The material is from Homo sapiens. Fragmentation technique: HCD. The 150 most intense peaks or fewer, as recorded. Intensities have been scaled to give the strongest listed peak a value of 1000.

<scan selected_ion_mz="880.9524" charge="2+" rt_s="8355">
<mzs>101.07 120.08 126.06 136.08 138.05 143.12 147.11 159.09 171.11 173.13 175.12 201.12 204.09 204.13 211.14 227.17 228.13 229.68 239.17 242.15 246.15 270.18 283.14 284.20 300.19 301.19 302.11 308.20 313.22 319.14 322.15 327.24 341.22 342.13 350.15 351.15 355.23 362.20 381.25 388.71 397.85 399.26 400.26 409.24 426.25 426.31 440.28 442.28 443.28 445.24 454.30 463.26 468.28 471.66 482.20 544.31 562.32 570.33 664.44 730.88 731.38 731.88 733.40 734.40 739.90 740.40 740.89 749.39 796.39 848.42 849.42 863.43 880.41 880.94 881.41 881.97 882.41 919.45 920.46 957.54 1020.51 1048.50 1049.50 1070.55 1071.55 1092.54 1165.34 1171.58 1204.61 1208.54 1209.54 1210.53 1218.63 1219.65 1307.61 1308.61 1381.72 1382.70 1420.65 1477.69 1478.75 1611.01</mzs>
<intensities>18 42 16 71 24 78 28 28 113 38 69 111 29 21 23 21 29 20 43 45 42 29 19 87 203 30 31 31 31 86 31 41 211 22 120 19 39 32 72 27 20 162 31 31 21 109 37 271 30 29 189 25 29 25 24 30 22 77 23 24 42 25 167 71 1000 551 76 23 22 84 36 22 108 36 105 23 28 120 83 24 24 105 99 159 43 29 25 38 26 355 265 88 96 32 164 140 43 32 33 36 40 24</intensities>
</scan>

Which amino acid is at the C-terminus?
R = arginine.

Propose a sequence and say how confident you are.
VALGLVC[+57.0215]EADYQPVAR
Assignment confidence: 0.99
Could also be: nothing close

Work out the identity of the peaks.
immonium Q 101.07; immonium Y 136.08; a2 143.12; b2 171.11; y1 175.12; internal ALG 242.15; y2 246.15; internal GLV 270.18; b3 284.20; a4 313.22; b4 341.22; internal ALGL 355.23; a5 426.31; y4 442.28; y4 13C 443.28; b5 454.30; y5 570.33; y6 733.40; y6 13C 734.40; y7 848.42; y7 13C 849.42; y8 919.45; y8 13C 920.46; y9 1048.50; y9 13C 1049.50; y10 1208.54; y10 13C 1209.54; y11 1307.61; y11 13C 1308.61; y13 1477.69

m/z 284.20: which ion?
The signal at m/z 284.20 corresponds to b3, namely the first 3 residues (VAL), charge 1+.

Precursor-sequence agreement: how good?
Error -1.4 ppm vs. calculated m/z 880.9536.

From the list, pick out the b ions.
b2, b3, b4 and b5.

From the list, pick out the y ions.
y1, y2, y4, y5, y6, y7, y8, y9, y10, y11 and y13.